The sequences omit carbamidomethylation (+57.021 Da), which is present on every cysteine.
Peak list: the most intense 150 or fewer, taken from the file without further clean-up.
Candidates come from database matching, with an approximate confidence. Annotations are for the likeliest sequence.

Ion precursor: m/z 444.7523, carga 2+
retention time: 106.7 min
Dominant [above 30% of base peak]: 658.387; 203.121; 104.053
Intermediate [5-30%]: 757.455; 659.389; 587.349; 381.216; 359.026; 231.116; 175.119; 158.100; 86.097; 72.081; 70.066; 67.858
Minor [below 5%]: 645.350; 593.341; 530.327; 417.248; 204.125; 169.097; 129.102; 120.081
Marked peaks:
72.081 → imm V
86.097 → imm L/I
104.053 → imm M
175.119 → y1
203.121 → a2
204.125 → a2+i
231.116 → b2
417.248 → y3
530.327 → y4
587.349 → y5
658.387 → y6
659.389 → y6+i
757.455 → y7
Top candidate: MVAGLLER
Assignment confidence: 99%
Other possibilities: -
PTMs: none
Chemical formula: C38H69N11O11S
Calculated mass: 887.4899 Da
Error: +0.2 ppm
Explained intensity: 84%
Residues whose order the peaks leave open: L6-E7

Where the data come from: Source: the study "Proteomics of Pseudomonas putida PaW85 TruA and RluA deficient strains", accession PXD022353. Sample organism: Pseudomonas putida KT2440. Experimental condition: strain: PaW85 (KT2440 isogenic); material: whole cells; genotype: wild type; medium: M9 glucose + casamino acids; time: mid-log phase. Protein cleavage by trypsin. Measured on LTQ Orbitrap XL.